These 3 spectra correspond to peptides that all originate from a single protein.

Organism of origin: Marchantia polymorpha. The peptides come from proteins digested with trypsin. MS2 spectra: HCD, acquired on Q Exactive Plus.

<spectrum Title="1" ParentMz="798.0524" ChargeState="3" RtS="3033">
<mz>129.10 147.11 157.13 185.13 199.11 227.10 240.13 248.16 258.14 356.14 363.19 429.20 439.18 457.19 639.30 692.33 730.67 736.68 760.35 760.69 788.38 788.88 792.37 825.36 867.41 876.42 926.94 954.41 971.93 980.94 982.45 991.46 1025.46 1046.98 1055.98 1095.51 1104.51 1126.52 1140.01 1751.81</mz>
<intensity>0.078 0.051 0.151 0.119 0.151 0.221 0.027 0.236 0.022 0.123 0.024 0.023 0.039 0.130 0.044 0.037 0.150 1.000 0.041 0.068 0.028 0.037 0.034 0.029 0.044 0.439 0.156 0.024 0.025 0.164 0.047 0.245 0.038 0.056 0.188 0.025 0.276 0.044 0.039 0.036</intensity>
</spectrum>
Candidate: IAPEETPAAEEKTEEKFEDTK (firm)
Marked peaks: 736.68 = y19³⁺, 876.42 = y15²⁺, 1104.51 = y19²⁺, 991.46 = y17²⁺, 248.16 = y2, 227.10 = int. PE, 1055.98 = y18²⁺, 926.94 = y16²⁺, 199.11 = int. TP, 157.13 = a2, 457.19 = int. PEET, 356.14 = int. PEE, 185.13 = b2, 129.10 = y1-H2O, 760.69 = y20³⁺ M+1, 1046.98 = y18-H2O²⁺, 147.11 = y1, 982.45 = y17-H2O²⁺, 1126.52 = y9, 639.30 = y5, 867.41 = y15-H2O²⁺, 760.35 = y20³⁺, 692.33 = y11²⁺, 792.37 = y13²⁺, 240.13 = int. PAA, 1095.51 = y19-H2O²⁺, 363.19 = y3, 258.14 = int. EK

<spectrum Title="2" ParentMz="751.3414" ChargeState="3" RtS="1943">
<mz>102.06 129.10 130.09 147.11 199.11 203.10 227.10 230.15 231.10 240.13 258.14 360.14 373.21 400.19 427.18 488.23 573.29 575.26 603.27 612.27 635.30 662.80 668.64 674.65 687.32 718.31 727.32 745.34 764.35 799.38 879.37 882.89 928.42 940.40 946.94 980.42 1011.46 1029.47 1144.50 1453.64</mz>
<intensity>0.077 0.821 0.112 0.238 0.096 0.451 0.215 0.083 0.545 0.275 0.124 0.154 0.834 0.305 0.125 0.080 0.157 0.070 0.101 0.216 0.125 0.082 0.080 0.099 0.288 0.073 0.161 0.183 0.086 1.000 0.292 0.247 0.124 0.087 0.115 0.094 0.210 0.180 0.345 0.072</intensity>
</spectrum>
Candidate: TEEKFEDTKDTEPEAEPEK (firm)
Marked peaks: 799.38 = y7, 373.21 = y3, 129.10 = y1-H2O, 231.10 = b2, 203.10 = a2, 1144.50 = y10, 400.19 = y7²⁺, 879.37 = b7, 687.32 = y12²⁺, 882.89 = y15²⁺, 147.11 = y1, 612.27 = b10²⁺, 227.10 = int. EP, 1011.46 = y17²⁺, 745.34 = prec-H2O³⁺, 1029.47 = y9, 727.32 = b12²⁺, 573.29 = y5, 360.14 = b3, 635.30 = b5, 427.18 = int. EPEA, 258.14 = y2-H2O, 928.42 = y8, 946.94 = y16²⁺, 130.09 = y1-NH3, 603.27 = b10-H2O²⁺, 674.65 = y17³⁺, 199.11 = int. EP-CO, 980.42 = b8, 940.40 = b16²⁺, 764.35 = b6, 230.15 = int. TK, 662.80 = b11²⁺, 488.23 = b4, 102.06 = E immonium, 718.31 = b12-H2O²⁺, 1453.64 = b12

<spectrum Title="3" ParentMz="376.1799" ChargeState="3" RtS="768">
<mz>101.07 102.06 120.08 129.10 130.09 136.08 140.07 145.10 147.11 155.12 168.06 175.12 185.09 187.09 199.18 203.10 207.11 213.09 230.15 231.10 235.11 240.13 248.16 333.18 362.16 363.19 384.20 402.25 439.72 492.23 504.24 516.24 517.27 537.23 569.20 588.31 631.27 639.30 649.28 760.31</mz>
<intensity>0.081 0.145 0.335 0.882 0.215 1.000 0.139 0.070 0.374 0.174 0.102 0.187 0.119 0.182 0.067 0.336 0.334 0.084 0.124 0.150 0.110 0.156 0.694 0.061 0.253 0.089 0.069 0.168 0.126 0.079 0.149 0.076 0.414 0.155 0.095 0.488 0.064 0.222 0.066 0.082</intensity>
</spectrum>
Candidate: TEEKFEDTK (firm)
Marked peaks: 129.10 = y1-H2O, 248.16 = y2, 147.11 = y1, 203.10 = a2, 120.08 = F immonium, 639.30 = y5, 130.09 = y1-NH3, 231.10 = b2, 504.24 = y8-H2O²⁺, 102.06 = E immonium, 439.72 = y7-H2O²⁺, 230.15 = y2-H2O, 363.19 = y3, 213.09 = b2-H2O, 492.23 = y4, 384.20 = y6²⁺

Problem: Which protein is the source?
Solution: Uncharacterized protein (AXG93_3751s1060, A0A176W0X1).

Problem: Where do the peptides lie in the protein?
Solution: IAPEETPAAEEKTEEKFEDTK (32-52), TEEKFEDTK (44-52), TEEKFEDTKDTEPEAEPEK (44-62).

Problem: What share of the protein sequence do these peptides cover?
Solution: Of the 120 residues in the protein, the peptides cover 31, or 26%.